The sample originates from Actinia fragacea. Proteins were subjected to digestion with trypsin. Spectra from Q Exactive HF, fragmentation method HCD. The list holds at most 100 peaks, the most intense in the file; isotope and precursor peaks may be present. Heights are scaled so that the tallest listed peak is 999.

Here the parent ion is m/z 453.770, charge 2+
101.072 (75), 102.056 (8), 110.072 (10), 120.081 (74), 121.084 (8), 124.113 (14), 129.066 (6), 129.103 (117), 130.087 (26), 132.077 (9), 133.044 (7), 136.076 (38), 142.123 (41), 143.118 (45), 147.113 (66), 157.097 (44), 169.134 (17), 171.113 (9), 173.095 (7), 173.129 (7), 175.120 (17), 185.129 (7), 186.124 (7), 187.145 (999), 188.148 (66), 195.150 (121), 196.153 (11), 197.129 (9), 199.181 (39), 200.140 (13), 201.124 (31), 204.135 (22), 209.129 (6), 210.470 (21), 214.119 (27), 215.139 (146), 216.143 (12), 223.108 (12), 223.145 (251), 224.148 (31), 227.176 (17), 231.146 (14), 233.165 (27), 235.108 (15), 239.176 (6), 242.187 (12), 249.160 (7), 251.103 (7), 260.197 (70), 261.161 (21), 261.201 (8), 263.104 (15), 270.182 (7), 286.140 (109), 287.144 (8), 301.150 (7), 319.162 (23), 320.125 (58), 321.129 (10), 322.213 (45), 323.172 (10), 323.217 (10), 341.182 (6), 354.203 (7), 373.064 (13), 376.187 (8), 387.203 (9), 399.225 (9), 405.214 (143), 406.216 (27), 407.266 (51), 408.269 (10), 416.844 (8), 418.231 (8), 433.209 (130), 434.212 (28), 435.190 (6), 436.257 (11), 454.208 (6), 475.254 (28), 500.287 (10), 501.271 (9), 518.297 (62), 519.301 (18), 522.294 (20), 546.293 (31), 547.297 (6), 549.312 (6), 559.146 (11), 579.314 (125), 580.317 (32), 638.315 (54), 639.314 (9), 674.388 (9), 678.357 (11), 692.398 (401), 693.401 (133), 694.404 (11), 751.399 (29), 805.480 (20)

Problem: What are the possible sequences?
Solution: TILGDFIK
Certainty: confident, 99%

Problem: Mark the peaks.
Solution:
ion	m/z
y1	147.113
y2	260.197
y3	407.266
y4	522.294
y5	579.314
y6	692.398
y7	805.480
b2	215.139
y1-18	129.103
y1-17	130.087
y2-18	242.187
y6-18	674.388
b2-18	197.129
a2	187.145
int. LG-28	143.118
int. LG	171.113
int. IL-28	199.181
int. IL	227.176
int. FI-28	233.165
int. DF-28	235.108
int. FI	261.161
int. DF	263.104
int. LGD	286.140
int. GDF	320.125
int. DFI	376.187
int. ILGD	399.225
int. LGDF	433.209
imm F	120.081
imm F 13C	121.084
a2 13C	188.148
b2 13C	216.143
y2 13C	261.201
int. LGD 13C	287.144
int. GDF 13C	321.129
y3 13C	408.269
int. LGDF 13C	434.212
y5 13C	580.317
y6 13C	693.401
y6 13C2	694.404

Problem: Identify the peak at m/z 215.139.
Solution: That's b2 at m/z 215.139, in other words the first 2 residues (TI), charge 1+.

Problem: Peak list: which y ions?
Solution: y1, y2, y3, y4, y5, y6 and y7.

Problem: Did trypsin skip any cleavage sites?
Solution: No, none.

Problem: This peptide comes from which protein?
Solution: Synapse-associated protein 1-like (LOC116290672, A0A6P8HF41, Actinia tenebrosa), residues 106 to 113.